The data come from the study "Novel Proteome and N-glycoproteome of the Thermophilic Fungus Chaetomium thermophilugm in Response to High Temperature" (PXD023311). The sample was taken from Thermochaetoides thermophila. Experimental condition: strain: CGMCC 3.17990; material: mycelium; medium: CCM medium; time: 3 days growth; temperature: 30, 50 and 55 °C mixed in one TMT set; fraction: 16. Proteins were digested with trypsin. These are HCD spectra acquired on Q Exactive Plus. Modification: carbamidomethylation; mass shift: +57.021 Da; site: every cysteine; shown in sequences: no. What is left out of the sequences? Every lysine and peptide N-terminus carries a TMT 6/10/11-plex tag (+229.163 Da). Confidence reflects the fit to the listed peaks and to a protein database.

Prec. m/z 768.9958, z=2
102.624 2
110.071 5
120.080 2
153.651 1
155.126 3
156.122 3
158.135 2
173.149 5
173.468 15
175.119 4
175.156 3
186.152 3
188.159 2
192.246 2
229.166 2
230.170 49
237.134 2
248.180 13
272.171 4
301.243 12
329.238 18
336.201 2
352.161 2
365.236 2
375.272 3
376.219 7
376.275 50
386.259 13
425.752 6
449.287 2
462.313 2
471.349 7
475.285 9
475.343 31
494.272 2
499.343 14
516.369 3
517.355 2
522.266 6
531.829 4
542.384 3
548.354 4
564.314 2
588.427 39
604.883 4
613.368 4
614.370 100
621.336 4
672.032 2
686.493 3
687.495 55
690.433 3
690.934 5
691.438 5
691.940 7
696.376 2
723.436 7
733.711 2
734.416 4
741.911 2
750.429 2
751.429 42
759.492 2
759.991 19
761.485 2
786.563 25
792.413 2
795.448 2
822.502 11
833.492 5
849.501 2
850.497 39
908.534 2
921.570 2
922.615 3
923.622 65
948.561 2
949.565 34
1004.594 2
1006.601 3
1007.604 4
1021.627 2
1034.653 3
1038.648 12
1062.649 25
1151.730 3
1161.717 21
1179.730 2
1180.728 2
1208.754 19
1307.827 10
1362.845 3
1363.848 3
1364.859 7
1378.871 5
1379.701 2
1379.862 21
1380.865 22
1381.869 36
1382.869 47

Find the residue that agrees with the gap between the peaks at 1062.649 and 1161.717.
Spacing 99.068 -> valine (V), residue mass 99.068.

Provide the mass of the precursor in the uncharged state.
The calculation (m/z − 1.00728) × 2 returns 1535.977 Da.

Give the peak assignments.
{"y1": 376.275, "y2": 475.343, "y3": 588.427, "y4": 687.495, "y5": 786.563, "y6": 923.622, "y6^2+": 462.313, "y7": 1038.648, "y8": 1151.730, "y9": 1208.754, "y9^2+": 604.883, "b1": 329.238, "b2": 386.259, "b3": 499.343, "b4": 614.370, "b5": 751.429, "b5^2+": 376.219, "b6": 850.497, "b6^2+": 425.752, "b7": 949.565, "b7^2+": 475.285, "b8": 1062.649, "b8^2+": 531.829, "b9": 1161.717, "y7-NH3": 1021.627, "a1": 301.243, "a3": 471.349, "a5": 723.436, "a6": 822.502, "a7": 921.570, "a8": 1034.653, "precursor-H2O^2+": 759.991, "int(HV)": 237.134, "int(HVV)": 336.201, "int(DHV)": 352.161, "int(HVVL)": 449.287, "imm. H": 110.071, "tag ion": 230.170}

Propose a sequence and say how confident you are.
- VGLDHVVLVK (99%)

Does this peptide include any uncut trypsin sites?
No, none.